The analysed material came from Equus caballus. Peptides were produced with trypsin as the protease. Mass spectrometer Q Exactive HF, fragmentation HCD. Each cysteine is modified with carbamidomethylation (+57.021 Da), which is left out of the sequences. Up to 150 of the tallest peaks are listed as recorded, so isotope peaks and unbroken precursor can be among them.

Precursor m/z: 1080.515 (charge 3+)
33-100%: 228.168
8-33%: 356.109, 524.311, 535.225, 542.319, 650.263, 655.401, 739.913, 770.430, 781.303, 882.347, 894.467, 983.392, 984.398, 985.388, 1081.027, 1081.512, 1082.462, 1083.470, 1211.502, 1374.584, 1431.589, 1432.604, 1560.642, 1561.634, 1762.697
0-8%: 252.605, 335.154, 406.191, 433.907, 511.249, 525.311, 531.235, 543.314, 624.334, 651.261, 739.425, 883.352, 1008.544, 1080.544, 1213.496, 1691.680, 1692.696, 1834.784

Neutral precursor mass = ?
The neutral mass is 3238.523 Da, from (m/z − 1.00728) × 3.

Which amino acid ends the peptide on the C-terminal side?
R, that is, arginine.

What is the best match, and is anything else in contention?
1) VVITEIDPINALQAAMEGYEVTTMDEACR (very strong)

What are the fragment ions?
335.154 → y2
406.191 → y3
524.311 → b5-H2O
525.311 → b5-H2O 13C
535.225 → y4
542.319 → b5
650.263 → y5
651.261 → y5 13C
655.401 → b6
770.430 → b7
781.303 → y6
882.347 → y7
883.352 → y7 13C
983.392 → y8
984.398 → y8 13C
1082.462 → y9
1083.470 → y9 13C
1211.502 → y10
1374.584 → y11
1431.589 → y12
1432.604 → y12 13C
1560.642 → y13
1561.634 → y13 13C
1691.680 → y14
1692.696 → y14 13C
1762.697 → y15

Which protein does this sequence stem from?
Adenosylhomocysteinase (F6VIG9), residues 239 to 267; it is shared, with other genes numbering 1.

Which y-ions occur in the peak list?
y2, y3, y4, y5, y6, y7, y8, y9, y10, y11, y12, y13, y14 and y15.

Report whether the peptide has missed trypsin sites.
Missed sites: 0.